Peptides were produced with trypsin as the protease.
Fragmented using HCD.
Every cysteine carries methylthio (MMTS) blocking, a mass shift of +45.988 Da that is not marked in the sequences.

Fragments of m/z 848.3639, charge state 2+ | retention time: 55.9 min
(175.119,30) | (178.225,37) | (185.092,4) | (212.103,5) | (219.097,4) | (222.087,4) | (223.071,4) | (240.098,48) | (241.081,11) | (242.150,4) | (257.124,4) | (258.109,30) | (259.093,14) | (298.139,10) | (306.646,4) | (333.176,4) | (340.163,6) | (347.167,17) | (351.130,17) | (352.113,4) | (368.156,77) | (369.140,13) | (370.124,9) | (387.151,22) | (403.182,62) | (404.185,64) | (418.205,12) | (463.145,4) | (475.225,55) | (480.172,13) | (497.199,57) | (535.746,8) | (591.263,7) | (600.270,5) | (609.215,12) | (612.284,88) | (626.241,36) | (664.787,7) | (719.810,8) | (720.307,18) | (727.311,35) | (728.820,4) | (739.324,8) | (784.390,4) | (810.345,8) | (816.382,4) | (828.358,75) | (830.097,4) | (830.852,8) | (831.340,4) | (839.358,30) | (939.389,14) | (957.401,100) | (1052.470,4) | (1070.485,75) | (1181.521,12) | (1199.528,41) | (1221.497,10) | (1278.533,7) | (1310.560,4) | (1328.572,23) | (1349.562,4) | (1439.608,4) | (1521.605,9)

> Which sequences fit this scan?
- (pyro)-QQQEELETDHGAGDR, 99%

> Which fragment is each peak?
- 175.119: y(1)
- 212.103: a(2)
- 222.087: b(2)-H2O
- 223.071: b(2)-NH3
- 240.098: b(2)
- 241.081: EE-H2O internal
- 257.124: QQ internal
- 258.109: QE internal
- 259.093: EE internal
- 340.163: a(3)
- 347.167: y(3)
- 351.130: b(3)-NH3
- 368.156: b(3)
- 369.140: QEE-H2O internal
- 387.151: QEE internal
- 418.205: y(4)
- 475.225: y(5)
- 480.172: b(4)-NH3
- 497.199: b(4)
- 535.746: y(10)^2
- 591.263: y(11)-H2O^2
- 600.270: y(11)^2
- 609.215: b(5)-NH3
- 612.284: y(6)
- 626.241: b(5)
- 664.787: y(12)^2
- 719.810: y(13)-H2O^2
- 720.307: y(13)-NH3^2
- 727.311: y(7)
- 728.820: y(13)^2
- 739.324: b(6)
- 810.345: y(8)-H2O
- 828.358: y(8)
- 839.358: prec-H2O^2
- 939.389: y(9)-H2O
- 957.401: y(9)
- 1052.470: y(10)-H2O
- 1070.485: y(10)
- 1181.521: y(11)-H2O
- 1199.528: y(11)
- 1221.497: b(10)
- 1278.533: b(11)
- 1310.560: y(12)-H2O
- 1328.572: y(12)
- 1349.562: b(12)
- 1439.608: y(13)-NH3
- 1521.605: b(14)

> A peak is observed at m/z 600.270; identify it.
What appears at m/z 600.270 is y(11)^2, namely the last 11 residues (ELETDHGAGDR), charge 2+.